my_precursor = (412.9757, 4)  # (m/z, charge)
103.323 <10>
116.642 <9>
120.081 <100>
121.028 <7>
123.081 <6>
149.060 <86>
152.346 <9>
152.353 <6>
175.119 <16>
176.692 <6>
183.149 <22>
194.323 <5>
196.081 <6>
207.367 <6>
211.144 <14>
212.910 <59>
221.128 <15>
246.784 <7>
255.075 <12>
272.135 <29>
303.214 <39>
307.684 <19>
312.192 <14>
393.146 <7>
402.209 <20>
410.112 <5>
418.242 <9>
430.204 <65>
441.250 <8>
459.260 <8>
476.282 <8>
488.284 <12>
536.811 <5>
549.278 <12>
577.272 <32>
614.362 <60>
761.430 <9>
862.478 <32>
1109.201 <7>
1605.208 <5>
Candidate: RN(deam)SAFPLTFPVDKR 99%
Modifications: deamidation on N2; Calculated monoisotopic mass: 1647.8733 Da; Mass error: +0.2 ppm; Matched intensity: 64%; Protein match: Transmembrane protease serine 9 (TMPRSS9, A0A2B4SA38); Protein positions: 516-529; Organism: Stylophora pistillata
Annotation:
  175.119 y1 +R
  303.214 y2 +K
  418.242 y3 +D
  614.362 y5 +PV
  307.684 y5++
  761.430 y6 +F
  862.478 y7 +T
  488.284 y8++ +L
  536.811 y9++ +P
  272.135 b2 +RN(deam)
  430.204 b4 +SA
  577.272 b5 +F
  402.209 a4
  549.278 a5
  183.149 int. PL-CO
  211.144 int. PL
  312.192 int. PLT
  459.260 int. FPLT
  120.081 imm(F)

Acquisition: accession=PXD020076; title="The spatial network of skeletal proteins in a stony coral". Sample species: Stylophora pistillata. Experimental condition: material: skeleton (cleaned skeletal powder); treatment: BS3 cross-linking; extract: EDTA-soluble skeletal organic matrix. Proteolytic enzyme: trypsin. Acquisition was done on Q Exactive HF.